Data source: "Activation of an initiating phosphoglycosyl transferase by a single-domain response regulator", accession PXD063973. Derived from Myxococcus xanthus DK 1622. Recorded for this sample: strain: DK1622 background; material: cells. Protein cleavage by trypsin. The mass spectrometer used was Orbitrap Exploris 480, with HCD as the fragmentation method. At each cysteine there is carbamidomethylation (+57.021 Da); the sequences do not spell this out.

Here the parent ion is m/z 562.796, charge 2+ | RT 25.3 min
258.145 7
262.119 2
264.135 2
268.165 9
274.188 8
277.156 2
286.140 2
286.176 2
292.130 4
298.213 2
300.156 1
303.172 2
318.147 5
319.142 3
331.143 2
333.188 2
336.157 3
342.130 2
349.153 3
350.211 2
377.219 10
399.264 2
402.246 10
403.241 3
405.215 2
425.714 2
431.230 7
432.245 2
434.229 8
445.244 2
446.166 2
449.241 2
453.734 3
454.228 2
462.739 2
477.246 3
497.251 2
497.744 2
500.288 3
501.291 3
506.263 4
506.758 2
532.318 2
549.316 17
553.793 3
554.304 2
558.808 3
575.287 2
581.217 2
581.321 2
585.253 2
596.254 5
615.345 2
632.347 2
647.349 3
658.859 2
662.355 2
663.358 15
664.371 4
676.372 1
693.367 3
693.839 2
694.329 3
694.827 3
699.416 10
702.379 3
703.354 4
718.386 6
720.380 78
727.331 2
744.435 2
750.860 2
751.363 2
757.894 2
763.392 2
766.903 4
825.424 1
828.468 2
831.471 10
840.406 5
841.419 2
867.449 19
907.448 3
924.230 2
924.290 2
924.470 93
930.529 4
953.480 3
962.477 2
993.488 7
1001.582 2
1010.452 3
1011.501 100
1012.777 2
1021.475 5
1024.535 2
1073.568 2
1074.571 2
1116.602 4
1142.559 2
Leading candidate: ISGFGNFQVR (prob. 99%)
Monoisotopic mass: 1123.5774 Da
Cleavages seen: 8 of 9
Protein: Integration host factor subunit alpha (ihfA, Q1D6D8)
Location: 44-53
Organism: Myxococcus xanthus
Order not fixed by the main ion series: V9-R10
Peaks accounted for:
274.188: y2 +VR
402.246: y3 +Q
549.316: y4 +F
663.358: y5 +N
720.380: y6 +G
867.449: y7 +F
434.229: y7^2
924.470: y8 +G
462.739: y8^2
1011.501: y9 +S
258.145: b3 +ISG
405.215: b4 +F
703.354: y6-NH3
425.714: y7-NH3^2
907.448: y8-NH3
454.228: y8-NH3^2
993.488: y9-H2O
497.251: y9-H2O^2
497.744: y9-NH3^2
377.219: a4
553.793: parent-H2O^2
262.119: internal NF
292.130: internal SGF
319.142: internal FGN
349.153: internal SGFG
Likely also present: GVESSLDAVLADQTKR (3+, m/z 563.63): b3 286.140, y4 532.318, y5 647.349, y6 718.386, y7 831.471, y9 1001.582, y10 1116.602